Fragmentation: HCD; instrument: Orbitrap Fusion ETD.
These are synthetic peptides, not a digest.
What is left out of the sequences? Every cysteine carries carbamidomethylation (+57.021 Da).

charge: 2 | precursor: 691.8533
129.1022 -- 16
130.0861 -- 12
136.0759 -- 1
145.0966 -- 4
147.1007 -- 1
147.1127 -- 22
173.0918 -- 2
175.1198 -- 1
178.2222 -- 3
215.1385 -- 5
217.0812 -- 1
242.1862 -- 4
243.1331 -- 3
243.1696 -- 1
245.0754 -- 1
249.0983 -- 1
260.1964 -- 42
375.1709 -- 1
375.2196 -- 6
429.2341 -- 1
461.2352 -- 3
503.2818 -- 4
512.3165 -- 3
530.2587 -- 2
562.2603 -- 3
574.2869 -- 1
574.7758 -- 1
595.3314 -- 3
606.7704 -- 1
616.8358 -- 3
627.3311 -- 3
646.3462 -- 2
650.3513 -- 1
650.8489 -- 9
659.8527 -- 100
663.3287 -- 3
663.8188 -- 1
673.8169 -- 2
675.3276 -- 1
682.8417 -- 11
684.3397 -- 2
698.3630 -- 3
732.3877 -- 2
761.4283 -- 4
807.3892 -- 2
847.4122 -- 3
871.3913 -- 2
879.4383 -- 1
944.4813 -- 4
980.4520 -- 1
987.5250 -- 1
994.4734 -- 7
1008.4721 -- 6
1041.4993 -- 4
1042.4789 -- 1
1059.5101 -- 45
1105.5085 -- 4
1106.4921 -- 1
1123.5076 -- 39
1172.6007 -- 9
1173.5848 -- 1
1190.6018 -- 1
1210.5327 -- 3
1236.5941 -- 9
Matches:
1) ELLRGM[+15.9949]YEDLK 99%
Chemical formula: C60H99N15O20S; Precursor error: +0.6 ppm; Intensity explained: 82%; Bond coverage: 7 of 10; Order not shown by the fragments: L3-R4, G5-Y7
Annotation: {"y1": 147.1127, "y2": 260.1964, "y3": 375.2196, "y7": 871.3913, "y10++": 627.3311, "b2": 243.1331, "b4": 512.3165, "b7": 879.4383, "b8": 1008.4721, "b9": 1123.5076, "b9++": 562.2603, "b10": 1236.5941, "y1-H2O": 129.1022, "y1-NH3": 130.0861, "y2-H2O": 242.1862, "y2-NH3": 243.1696, "y7-CH4SO": 807.3892, "y10-CH4SO++": 595.3314, "b6-H2O": 698.3630, "b8-CH4SO": 944.4813, "b9-CH4SO": 1059.5101, "b9-H2O": 1105.5085, "b9-NH3": 1106.4921, "b10-CH4SO": 1172.6007, "a2": 215.1385, "parent-CH4SO++": 659.8527, "parent-H2O++": 682.8417, "Y immonium": 136.0759, "b10-CH4SO M+1": 1173.5848}